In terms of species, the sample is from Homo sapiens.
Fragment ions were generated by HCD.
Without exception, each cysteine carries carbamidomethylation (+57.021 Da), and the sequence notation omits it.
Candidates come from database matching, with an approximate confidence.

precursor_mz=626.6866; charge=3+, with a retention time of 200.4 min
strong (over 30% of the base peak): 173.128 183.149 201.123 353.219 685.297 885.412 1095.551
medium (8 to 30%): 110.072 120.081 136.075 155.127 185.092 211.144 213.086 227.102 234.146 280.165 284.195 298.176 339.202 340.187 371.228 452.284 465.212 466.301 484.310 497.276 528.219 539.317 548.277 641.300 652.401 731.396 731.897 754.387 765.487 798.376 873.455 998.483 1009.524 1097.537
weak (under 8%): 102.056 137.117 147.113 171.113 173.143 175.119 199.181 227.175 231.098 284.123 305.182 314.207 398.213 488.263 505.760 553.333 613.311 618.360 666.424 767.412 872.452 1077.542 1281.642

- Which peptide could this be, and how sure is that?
  SILGIISVPLSIGYCASK (secure, 99%)

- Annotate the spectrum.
  imm Y at 136.075, y(1)+ at 147.113, int(LG) at 171.113, a(2)+ at 173.128, int(PL-CO) at 183.149, int(IL-CO) at 199.181, b(2)+ at 201.123, int(PL) at 211.144, int(IL) at 227.175, y(2)+ at 234.146, int(PLS-H2O) at 280.165, int(ILG) at 284.195, int(PLS) at 298.176, y(3)+ at 305.182, b(3)+ at 314.207, b(4)-H2O+ at 353.219, b(4)+ at 371.228, y(4)+ at 465.212, b(5)-H2O+ at 466.301, b(5)+ at 484.310, y(10)++ at 548.277, b(7)-H2O+ at 666.424, y(6)+ at 685.297, b(8)-H2O+ at 765.487, y(7)+ at 798.376, y(8)+ at 885.412, y(10)-H2O+ at 1077.542, y(10)+ at 1095.551, y(12)+ at 1281.642

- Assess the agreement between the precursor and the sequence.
  Calculated m/z: 626.6850; error: +2.5 ppm.

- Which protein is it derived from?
  Dehydrogenase/reductase SDR family member 7 (DHRS7, Q9Y394), residues 190 to 207.